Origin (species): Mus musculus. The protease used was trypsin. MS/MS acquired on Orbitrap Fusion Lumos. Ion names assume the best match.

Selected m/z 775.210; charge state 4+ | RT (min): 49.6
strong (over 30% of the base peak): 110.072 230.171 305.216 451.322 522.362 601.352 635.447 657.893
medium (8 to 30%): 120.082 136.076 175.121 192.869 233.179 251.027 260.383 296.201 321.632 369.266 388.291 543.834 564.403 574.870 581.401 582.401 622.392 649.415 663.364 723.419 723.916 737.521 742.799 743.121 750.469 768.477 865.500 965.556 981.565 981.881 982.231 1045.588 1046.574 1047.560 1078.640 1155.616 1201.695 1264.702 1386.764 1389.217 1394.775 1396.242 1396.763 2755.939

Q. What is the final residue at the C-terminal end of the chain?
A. Lysine (K)

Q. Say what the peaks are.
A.
* 136.08 = Y immonium
* 305.22 = tag ion
* 369.27 = b1^2
* 451.32 = y1
* 522.36 = y2
* 543.83 = b3^2
* 601.35 = b4^2
* 635.45 = y3
* 657.89 = b5^2
* 663.36 = K(tmtpro)DD internal
* 723.42 = b6^2
* 723.92 = b6^2 13C
* 737.52 = b1
* 750.47 = y4
* 865.50 = y5
* 1201.70 = b4

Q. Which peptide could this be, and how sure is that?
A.
1) (tmtpro)-K(tmtpro)WYDLMIQNK(tmtpro)DDLAK(tmtpro) (90%)

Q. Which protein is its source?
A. Succinate-semialdehyde dehydrogenase, mitochondrial (Aldh5a1, Q8BWF0), residues 114 to 128.